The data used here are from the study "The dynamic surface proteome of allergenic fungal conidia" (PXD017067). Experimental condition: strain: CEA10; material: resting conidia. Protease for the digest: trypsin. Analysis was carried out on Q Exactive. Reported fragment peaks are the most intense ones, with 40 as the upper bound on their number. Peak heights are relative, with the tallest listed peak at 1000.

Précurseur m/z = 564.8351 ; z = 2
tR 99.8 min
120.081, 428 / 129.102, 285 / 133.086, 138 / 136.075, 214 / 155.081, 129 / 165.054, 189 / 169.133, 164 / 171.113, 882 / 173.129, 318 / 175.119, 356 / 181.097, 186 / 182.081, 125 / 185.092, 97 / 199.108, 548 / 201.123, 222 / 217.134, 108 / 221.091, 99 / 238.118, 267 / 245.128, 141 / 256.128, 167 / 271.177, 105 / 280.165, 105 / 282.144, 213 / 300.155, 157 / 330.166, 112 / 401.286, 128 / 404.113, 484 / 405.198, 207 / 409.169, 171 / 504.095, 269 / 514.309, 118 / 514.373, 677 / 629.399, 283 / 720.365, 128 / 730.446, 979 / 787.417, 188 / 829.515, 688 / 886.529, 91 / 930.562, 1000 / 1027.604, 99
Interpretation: TPTVTDIIIR, 0.99
Mods: none
Chemical formula: C50H89N13O16
Monoisotopic mass: 1127.6550 Da
Precursor mass error: +0.6 ppm
Bonds covered: 8 of 9
Precursor neutral mass: 1127.656 Da
Order not fixed by the main ion series: none
Annotation:
120.081, 428 <?> / 129.102, 285 <?> / 133.086, 138 <?> / 136.075, 214 <?> / 155.081, 129 <?> / 165.054, 189 <?> / 169.133, 164 <?> / 171.113, 882 <a2> / 173.129, 318 <TV-CO internal> / 175.119, 356 <y1> / 181.097, 186 <b2-H2O> / 182.081, 125 <?> / 185.092, 97 <?> / 199.108, 548 <b2> / 201.123, 222 <TV internal> / 217.134, 108 <?> / 221.091, 99 <?> / 238.118, 267 <?> / 245.128, 141 <?> / 256.128, 167 <?> / 271.177, 105 <y2-NH3> / 280.165, 105 <?> / 282.144, 213 <b3-H2O> / 300.155, 157 <b3> / 330.166, 112 <TDI internal> / 401.286, 128 <y3> / 404.113, 484 <?> / 405.198, 207 <?> / 409.169, 171 <?> / 504.095, 269 <?> / 514.309, 118 <y9(2+)> / 514.373, 677 <y4> / 629.399, 283 <y5> / 720.365, 128 <?> / 730.446, 979 <y6> / 787.417, 188 <?> / 829.515, 688 <y7> / 886.529, 91 <?> / 930.562, 1000 <y8> / 1027.604, 99 <y9>